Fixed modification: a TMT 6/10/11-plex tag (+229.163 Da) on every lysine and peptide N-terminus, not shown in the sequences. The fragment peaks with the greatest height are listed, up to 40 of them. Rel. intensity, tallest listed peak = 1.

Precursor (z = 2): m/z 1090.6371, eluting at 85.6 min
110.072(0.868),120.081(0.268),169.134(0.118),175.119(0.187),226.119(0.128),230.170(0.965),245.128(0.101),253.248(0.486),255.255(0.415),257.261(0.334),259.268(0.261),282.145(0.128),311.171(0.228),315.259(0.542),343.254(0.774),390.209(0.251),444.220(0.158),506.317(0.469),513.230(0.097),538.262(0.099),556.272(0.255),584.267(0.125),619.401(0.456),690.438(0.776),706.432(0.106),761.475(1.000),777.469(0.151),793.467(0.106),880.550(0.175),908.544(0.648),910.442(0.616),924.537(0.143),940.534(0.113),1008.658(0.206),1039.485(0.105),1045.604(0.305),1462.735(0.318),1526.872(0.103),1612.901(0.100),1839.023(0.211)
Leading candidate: LPQSPQEYPILGLNLLR
Match confidence: good, 90%
Modifications: only the fixed ones
Formula: C98[13C]4H167N24[15N]O27
Mass error: +1.3 ppm
Explained intensity: 22%
Bond coverage: 4 of 16
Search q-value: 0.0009
Observed mass: 2179.260 Da
Order not fixed by the main ion series: P2-Q3, S4-Y8, P9-L16
Explained peaks: 175.119 -> y1, 230.170 -> intact tag, 315.259 -> a1, 343.254 -> b1, 1008.658 -> y9, 1612.901 -> y14

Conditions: Organism: Lathyrus oleraceus subsp. oleraceus. Sample conditions: material: seed protein isolate. Protease for the digest: trypsin. Mass spectrometer used: Q Exactive.